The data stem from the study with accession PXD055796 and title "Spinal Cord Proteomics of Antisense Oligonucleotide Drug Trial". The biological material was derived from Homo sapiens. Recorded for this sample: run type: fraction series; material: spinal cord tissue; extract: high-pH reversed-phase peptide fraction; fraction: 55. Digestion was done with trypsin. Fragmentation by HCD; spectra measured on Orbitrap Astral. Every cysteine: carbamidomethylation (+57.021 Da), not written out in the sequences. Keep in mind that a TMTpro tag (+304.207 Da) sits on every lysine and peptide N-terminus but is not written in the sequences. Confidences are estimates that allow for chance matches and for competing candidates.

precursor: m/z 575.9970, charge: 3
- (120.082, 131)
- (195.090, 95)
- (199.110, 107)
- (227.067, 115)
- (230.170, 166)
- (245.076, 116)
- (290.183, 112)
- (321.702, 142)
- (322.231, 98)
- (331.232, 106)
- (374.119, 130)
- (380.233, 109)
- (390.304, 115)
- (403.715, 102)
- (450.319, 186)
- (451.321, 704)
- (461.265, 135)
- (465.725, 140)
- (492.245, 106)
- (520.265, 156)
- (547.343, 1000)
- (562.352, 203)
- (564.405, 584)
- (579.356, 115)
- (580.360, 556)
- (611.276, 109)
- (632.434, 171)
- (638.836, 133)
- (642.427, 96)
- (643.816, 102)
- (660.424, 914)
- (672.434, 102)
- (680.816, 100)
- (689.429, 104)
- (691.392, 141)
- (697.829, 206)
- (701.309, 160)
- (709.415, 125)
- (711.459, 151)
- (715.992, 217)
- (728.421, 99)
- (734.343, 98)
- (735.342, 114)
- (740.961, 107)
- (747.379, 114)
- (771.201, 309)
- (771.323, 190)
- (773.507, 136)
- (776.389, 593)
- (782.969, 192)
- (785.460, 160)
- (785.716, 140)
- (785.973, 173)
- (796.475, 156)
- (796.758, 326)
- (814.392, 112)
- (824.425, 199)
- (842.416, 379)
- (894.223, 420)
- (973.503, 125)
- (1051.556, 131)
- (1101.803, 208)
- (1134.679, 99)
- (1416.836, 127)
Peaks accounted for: y1 451.32, y2 580.36, y3 709.42, y4 824.43, b2 547.34, b3 660.42, b4 773.51, y2-H2O 562.35, y3-H2O 691.39, y4-H2O(2+) 403.72, b3-H2O 642.43, a1 390.30, a3 632.43, EDE internal 374.12
Best hit: LELIEDEEK
Chance of being right: 0.99
Alternatives: none
Molecular formula: C64[13C]14H130N12[15N]4O26; Calculated mass: 1724.9693 Da; Mass error: -0.1 ppm; Explained intensity: 35%; Bond coverage: 7 of 8; Organism: Homo sapiens; Measured neutral mass: 1724.969 Da; Termini: one end was not made by the enzyme